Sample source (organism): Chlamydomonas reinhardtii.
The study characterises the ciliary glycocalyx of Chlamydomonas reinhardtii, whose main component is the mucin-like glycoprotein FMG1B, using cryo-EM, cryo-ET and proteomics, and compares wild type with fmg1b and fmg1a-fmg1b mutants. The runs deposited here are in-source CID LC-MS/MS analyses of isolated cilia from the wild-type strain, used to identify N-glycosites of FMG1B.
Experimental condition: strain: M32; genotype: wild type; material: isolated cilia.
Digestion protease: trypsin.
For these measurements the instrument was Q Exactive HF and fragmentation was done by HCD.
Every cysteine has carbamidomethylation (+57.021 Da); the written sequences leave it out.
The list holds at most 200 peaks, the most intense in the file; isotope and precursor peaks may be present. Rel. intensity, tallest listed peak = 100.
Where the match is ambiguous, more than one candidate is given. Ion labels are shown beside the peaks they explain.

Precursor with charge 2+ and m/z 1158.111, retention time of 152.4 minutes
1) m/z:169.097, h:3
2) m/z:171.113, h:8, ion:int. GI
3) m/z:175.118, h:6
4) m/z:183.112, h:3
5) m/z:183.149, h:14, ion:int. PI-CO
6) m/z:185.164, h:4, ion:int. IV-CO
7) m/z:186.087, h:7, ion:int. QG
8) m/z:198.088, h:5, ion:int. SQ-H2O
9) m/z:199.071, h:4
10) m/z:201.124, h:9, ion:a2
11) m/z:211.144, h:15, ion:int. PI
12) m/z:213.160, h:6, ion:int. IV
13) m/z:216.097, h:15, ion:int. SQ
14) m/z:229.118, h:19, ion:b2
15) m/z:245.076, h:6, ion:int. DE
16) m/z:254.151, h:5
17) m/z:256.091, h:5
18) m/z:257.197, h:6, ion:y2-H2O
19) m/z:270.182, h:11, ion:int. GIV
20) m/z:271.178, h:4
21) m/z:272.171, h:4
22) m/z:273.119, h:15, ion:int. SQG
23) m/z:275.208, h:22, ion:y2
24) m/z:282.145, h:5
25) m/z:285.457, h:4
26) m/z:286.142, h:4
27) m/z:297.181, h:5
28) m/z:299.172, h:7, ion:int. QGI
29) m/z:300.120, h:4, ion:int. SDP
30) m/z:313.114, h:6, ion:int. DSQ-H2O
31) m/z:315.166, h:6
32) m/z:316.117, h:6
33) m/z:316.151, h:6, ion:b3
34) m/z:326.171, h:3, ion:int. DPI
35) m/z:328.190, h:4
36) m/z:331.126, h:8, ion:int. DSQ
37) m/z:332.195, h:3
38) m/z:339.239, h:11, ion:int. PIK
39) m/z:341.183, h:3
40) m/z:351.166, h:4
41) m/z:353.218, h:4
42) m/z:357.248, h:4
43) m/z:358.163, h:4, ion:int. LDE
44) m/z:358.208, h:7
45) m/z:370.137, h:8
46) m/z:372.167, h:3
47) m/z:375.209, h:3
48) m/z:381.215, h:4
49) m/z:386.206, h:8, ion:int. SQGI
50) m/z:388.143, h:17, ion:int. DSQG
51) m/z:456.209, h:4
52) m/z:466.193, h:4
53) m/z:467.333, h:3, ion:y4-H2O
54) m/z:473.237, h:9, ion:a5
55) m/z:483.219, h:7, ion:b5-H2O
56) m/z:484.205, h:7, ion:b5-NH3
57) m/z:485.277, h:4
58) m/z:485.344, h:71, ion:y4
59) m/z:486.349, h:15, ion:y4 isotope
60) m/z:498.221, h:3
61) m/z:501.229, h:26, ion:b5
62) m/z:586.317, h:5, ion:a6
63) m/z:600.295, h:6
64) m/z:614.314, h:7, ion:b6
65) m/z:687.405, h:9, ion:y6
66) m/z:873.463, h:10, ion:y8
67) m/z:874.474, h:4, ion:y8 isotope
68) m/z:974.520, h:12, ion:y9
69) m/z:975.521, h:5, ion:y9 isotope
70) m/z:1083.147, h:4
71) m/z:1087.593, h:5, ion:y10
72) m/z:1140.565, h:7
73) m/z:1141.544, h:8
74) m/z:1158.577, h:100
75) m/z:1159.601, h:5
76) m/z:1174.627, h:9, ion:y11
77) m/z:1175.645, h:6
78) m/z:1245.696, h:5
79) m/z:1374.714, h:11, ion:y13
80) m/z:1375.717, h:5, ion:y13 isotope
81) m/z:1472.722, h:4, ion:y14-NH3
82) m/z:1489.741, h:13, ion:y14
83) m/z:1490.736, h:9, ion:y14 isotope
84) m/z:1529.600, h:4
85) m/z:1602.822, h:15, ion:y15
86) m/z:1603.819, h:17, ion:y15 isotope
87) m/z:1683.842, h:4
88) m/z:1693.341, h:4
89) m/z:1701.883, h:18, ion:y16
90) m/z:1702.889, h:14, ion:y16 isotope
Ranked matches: {"IDSQGIVLDEASLTGESDPIKK": "70%", "IDSQGLVLDEASLTGESDPIKK": "30%"}
The sequence fits with Ile and with Leu.